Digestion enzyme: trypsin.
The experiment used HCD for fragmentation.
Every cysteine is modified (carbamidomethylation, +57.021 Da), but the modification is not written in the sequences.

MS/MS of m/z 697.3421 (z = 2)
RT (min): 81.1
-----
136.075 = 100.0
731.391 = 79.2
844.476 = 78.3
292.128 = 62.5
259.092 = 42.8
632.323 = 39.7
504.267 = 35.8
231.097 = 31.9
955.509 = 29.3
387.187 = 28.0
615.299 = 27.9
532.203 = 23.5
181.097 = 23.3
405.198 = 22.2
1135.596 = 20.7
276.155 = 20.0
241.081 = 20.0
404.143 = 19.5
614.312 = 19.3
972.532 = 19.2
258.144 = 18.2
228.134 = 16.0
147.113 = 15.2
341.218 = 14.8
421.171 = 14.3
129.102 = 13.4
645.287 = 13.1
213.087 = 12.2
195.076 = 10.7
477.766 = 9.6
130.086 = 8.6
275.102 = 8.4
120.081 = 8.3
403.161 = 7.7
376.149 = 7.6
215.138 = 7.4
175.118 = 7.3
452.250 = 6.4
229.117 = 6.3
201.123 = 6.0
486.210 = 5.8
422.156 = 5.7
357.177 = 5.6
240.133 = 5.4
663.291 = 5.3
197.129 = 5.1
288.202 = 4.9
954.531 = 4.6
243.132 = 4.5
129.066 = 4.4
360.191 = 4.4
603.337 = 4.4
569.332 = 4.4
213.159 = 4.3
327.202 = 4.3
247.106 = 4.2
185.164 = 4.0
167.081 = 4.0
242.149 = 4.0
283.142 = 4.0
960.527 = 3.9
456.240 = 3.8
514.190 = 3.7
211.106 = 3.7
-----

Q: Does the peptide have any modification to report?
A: Yes. Modification entry: deamidation on Q10.

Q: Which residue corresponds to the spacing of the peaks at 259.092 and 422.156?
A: The difference is 163.064, which corresponds to tyrosine (Y), residue mass 163.063.

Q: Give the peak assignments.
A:
147.113 → y1 +K
276.155 → y2 +Q(+0.98)
405.198 → y3 +E
504.267 → y4 +V
632.323 → y5 +Q
731.391 → y6 +V
844.476 → y7 +L
972.532 → y8 +Q
1135.596 → y9 +Y
259.092 → b2 +EE
422.156 → b3 +Y
663.291 → b5 +QL
129.102 → y1-H2O
130.086 → y1-NH3
258.144 → y2-H2O
387.187 → y3-H2O
614.312 → y5-H2O
615.299 → y5-NH3
954.531 → y8-H2O
955.509 → y8-NH3
477.766 → y8-H2O 2+
241.081 → b2-H2O
404.143 → b3-H2O
532.203 → b4-H2O
645.287 → b5-H2O
231.097 → a2
185.164 → int LV-CO
201.123 → int VE-CO
211.106 → int VE-H2O
213.159 → int LV
228.134 → int VQ
229.117 → int VE
242.149 → int QL
292.128 → int YQ
327.202 → int VQV
341.218 → int QLV
357.177 → int QVE
403.161 → int EYQ-H2O
421.171 → int EYQ
136.075 → immonium Y

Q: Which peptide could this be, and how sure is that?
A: {"EEYQLVQVEQ(+0.98)K": "almost certain"}

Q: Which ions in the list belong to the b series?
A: b2, b3 and b5.

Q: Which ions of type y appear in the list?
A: y1, y2, y3, y4, y5, y6, y7, y8 and y9.

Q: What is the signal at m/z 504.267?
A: m/z 504.267 = y4; the last 4 residues (VEQK), charge 1+.